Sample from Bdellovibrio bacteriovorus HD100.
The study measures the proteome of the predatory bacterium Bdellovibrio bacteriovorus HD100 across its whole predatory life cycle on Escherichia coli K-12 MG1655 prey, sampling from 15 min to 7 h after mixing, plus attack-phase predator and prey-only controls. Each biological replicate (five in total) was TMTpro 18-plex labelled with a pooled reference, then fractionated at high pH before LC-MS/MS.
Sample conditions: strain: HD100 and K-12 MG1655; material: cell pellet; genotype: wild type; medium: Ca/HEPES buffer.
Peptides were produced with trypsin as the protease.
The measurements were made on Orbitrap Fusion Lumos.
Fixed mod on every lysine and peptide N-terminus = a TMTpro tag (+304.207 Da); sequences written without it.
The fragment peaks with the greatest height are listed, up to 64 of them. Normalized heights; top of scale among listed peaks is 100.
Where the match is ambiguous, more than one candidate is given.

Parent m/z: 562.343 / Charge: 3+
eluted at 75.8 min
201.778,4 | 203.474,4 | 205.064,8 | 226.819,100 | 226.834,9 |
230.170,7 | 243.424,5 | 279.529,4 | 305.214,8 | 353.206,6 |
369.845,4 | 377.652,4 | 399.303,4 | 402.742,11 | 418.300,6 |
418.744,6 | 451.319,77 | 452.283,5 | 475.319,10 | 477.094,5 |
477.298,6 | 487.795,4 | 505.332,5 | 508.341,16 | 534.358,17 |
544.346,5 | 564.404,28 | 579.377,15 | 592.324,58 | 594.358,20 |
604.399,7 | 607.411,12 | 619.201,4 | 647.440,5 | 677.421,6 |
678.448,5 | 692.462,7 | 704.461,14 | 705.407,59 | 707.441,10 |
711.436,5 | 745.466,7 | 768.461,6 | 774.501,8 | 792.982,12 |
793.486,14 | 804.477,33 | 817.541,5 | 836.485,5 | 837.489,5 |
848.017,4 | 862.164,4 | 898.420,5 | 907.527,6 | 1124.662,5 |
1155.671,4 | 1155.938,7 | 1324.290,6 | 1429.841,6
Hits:
1. TADIVLGM(ox)IK, near certain, 99%
Intensity explained: 41%; Cleavages seen: 8 of 9; Protein match: Na/Pi-cotransporter family protein (Bd2221, Q6ML05); Residues: 345-354; Organism: Bdellovibrio bacteriovorus
Fragment ions:
m/z 451.319: y1+ +K
m/z 564.404: y2+ +I
m/z 711.436: y3+ +M(ox)
m/z 768.461: y4+ +G
m/z 477.298: b2+ +TA
m/z 592.324: b3+ +D
m/z 705.407: b4+ +I
m/z 804.477: b5+ +V
m/z 647.440: y3-CH4SO+
m/z 704.461: y4-CH4SO+
m/z 817.541: y5-CH4SO+
m/z 305.214: cleaved tag